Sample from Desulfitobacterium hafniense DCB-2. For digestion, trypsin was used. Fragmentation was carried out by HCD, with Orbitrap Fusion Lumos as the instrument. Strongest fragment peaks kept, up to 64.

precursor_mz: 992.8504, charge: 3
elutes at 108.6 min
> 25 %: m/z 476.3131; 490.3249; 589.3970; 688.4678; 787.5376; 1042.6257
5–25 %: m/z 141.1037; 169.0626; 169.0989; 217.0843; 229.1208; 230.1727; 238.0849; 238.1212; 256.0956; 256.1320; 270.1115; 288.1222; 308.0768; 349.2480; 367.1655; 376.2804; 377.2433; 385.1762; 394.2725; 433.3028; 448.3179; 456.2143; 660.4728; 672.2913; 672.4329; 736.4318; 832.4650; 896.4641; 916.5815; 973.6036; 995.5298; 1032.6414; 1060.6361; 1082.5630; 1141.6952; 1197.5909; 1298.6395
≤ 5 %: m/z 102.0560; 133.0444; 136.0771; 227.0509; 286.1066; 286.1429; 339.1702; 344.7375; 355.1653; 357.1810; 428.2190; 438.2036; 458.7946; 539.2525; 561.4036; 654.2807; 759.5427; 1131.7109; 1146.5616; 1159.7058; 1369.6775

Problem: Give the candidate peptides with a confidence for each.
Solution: [TMT6plex]-FVLVVEGSVPASEATDSYC[Carbamidomethyl]M[Oxidation]VGGK[TMT6plex] - almost certain, 99%

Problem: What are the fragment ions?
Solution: 376.2804 y1; 433.3028 y2; 490.3249 y3; 736.4318 y5; 896.4641 y6; 1146.5616 y8; 377.2433 b1; 476.3131 b2; 589.3970 b3; 688.4678 b4; 787.5376 b5; 916.5815 b6; 973.6036 b7; 1060.6361 b8; 1159.7058 b9; 672.4329 y5-CH4SO; 832.4650 y6-CH4SO; 995.5298 y7-CH4SO; 1082.5630 y8-CH4SO; 1197.5909 y9-CH4SO; 1298.6395 y10-CH4SO; 1369.6775 y11-CH4SO; 1042.6257 b8-H2O; 1141.6952 b9-H2O; 349.2480 a1; 448.3179 a2; 561.4036 a3; 660.4728 a4; 759.5427 a5; 1032.6414 a8; 1131.7109 a9; 141.1037 int. PA-CO; 169.0989 int. PA; 217.0843 int. SE; 229.1208 int. VE; 238.1212 int. PAS-H2O; 256.1320 int. PAS; 270.1115 int. ASE-H2O; 286.1429 int. VEG; 288.1222 int. ASE; 308.0768 int. C[Carbamidomethyl]M[Oxidation]; 385.1762 int. PASE; 456.2143 int. PASEA; 102.0560 immonium E; 133.0444 immonium C(cam); 136.0771 immonium Y; 230.1727 tag ion